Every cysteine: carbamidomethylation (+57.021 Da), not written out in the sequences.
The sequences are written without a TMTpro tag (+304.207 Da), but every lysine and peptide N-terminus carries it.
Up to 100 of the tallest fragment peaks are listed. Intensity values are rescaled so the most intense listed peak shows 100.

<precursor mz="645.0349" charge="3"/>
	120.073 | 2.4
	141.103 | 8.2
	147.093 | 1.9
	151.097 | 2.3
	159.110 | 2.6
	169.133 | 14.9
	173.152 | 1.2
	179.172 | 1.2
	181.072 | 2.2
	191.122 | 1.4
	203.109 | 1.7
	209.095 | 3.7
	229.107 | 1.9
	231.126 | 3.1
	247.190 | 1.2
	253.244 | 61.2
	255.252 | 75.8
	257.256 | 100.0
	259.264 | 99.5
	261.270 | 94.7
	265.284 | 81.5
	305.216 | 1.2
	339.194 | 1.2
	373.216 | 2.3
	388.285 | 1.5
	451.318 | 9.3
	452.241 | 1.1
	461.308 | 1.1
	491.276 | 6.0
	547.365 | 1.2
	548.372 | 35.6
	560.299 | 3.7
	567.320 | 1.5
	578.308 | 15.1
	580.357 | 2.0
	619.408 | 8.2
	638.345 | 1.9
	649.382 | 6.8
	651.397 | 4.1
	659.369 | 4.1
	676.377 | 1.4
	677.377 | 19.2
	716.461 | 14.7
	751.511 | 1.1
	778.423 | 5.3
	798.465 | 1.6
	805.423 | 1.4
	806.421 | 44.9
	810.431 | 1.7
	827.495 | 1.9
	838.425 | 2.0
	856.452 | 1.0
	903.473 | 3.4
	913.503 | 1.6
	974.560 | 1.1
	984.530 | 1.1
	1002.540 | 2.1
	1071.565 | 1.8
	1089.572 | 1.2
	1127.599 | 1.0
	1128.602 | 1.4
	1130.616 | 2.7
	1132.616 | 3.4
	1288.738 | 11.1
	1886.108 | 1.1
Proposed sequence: GESVEPVSQPAPK
Probability correct: 99%
Mods: only the fixed ones
Formula: C73[13C]14H143N17[15N]4O27
Error: +0.8 ppm
Backbone bonds with an ion: 11 of 12
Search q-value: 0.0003
Protein's organism: Cricetulus griseus
Termini: one end was not made by the enzyme
Order not fixed by the main ion series: G1-E2
Matched peaks:
- 451.32: y1
- 548.37: y2
- 619.41: y3
- 716.46: y4
- 491.28: b2
- 578.31: b3
- 677.38: b4
- 806.42: b5
- 903.47: b6
- 1002.54: b7
- 1089.57: b8
- 827.50: y5-NH3
- 560.30: b3-H2O
- 659.37: b4-H2O
- 984.53: b7-H2O
- 1071.57: b8-H2O
- 649.38: a4
- 778.42: a5
- 305.22: tag ion

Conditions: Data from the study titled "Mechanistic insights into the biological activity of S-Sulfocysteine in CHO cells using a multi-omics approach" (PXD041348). The sample originates from Cricetulus griseus. The study examines how S-sulfocysteine, a cysteine derivative used in feeds, is taken up and metabolized by antibody-producing CHO-K1 GS cells during a fed-batch process. Cells fed cysteine or S-sulfocysteine were sampled over culture days for metabolomics and TMT-based proteomics. These runs are high-pH fractions of one TMT-multiplexed day-10 proteome sample. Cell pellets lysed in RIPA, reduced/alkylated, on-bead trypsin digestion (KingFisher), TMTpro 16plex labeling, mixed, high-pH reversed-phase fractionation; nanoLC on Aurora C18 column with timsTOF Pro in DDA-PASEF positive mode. Experimental condition: run type: fraction series; strain: CHO-K1 GS; material: cells; extract: tryptic peptides, high pH reversed-phase fraction; fraction: fraction 2. The protease here was trypsin. Acquisition was done on timsTOF Pro.